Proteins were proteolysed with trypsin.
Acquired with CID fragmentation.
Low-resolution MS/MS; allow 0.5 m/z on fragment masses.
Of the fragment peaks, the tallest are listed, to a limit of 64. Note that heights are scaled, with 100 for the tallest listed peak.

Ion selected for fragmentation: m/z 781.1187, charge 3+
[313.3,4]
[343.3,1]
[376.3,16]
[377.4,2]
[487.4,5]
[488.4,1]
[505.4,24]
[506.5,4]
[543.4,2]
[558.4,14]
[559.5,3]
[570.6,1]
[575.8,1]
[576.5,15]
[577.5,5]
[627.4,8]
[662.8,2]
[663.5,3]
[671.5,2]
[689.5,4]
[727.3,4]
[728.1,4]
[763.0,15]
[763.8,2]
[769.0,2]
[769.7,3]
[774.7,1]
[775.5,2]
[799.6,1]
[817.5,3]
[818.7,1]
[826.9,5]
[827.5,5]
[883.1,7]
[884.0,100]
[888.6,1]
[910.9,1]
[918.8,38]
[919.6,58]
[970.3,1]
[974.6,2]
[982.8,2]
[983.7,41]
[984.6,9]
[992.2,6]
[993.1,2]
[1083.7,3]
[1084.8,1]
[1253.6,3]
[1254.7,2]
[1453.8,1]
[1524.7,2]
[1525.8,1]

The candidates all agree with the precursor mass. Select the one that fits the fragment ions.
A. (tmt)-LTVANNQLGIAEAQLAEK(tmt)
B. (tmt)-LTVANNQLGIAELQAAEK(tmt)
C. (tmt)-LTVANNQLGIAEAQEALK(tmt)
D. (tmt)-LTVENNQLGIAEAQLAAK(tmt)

Chosen: A ((tmt)-LTVANNQLGIAEAQLAEK(tmt)). Matches among the b and y ions: 14 for A, 12 for B, 12 for C and 3 for D.

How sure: high
Ion assignments: y(1) (376.3) | y(1) isotope (377.4) | y(2)-H2O (487.4) | y(2)-H2O isotope (488.4) | y(2) (505.4) | y(2) isotope (506.5) | b(3) (543.4) | y(3)-H2O (558.4) | y(3)-H2O isotope (559.5) | y(3) (576.5) | y(3) isotope (577.5) | b(10)++ (627.4) | y(4)-H2O (671.5) | y(4) (689.5) | b(13)++ (763.0) | y(5) (817.5) | y(5) isotope (818.7) | b(14)++ (826.9) | b(15)++ (884.0) | b(16)++ (918.8) | b(17)-H2O++ (974.6) | b(17)++ (983.7) | b(8) (1083.7) | b(8) isotope (1084.8) | b(10) (1253.6) | b(10) isotope (1254.7) | b(12) (1453.8)